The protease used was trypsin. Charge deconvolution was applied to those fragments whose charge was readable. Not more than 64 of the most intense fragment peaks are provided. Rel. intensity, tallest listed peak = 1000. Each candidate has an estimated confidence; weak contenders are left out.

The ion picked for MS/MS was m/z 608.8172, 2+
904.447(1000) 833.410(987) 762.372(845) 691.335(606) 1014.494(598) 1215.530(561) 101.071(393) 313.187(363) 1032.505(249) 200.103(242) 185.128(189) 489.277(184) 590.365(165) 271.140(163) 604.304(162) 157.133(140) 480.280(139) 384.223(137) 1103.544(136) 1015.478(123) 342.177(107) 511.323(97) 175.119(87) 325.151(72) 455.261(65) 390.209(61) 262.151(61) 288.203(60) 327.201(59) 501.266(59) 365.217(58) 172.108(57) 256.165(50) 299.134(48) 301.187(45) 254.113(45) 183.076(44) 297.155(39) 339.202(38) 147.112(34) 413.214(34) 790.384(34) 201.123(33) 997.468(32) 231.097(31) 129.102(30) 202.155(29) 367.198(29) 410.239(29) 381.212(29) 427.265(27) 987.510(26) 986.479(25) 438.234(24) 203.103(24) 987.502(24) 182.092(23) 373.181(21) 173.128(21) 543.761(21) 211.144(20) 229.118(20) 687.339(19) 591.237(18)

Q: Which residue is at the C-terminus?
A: Arginine (R)

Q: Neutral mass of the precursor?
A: 1215.620 Da; that is (m/z − 1.00728) times 2.

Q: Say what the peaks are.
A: 101.071 [imm(Q)] | 157.133 [a2] | 172.108 [AQ-28 internal] | 175.119 [y1] | 185.128 [b2] | 200.103 [AQ internal] | 262.151 [y2] | 271.140 [AQA internal] | 313.187 [b3] | 342.177 [AQAA internal] | 367.198 [b4-17] | 373.181 [y3-17] | 384.223 [b4] | 390.209 [y3] | 427.265 [a5] | 438.234 [b5-17] | 455.261 [b5] | 489.277 [y4] | 543.761 [y11-17^2] | 604.304 [y5] | 691.335 [y6] | 762.372 [y7] | 833.410 [y8] | 904.447 [y9] | 1014.494 [y10-18] | 1015.478 [y10-17] | 1032.505 [y10] | 1103.544 [y11]

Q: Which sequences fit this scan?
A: IAQAAASDVQSR
Probability: 0.99

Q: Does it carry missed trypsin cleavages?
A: No, none.

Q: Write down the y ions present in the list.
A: y1, y2, y3, y4, y5, y6, y7, y8, y9, y10 and y11.

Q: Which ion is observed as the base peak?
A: m/z 904.447, ion y9, the last 9 residues (AAASDVQSR), charge 1+.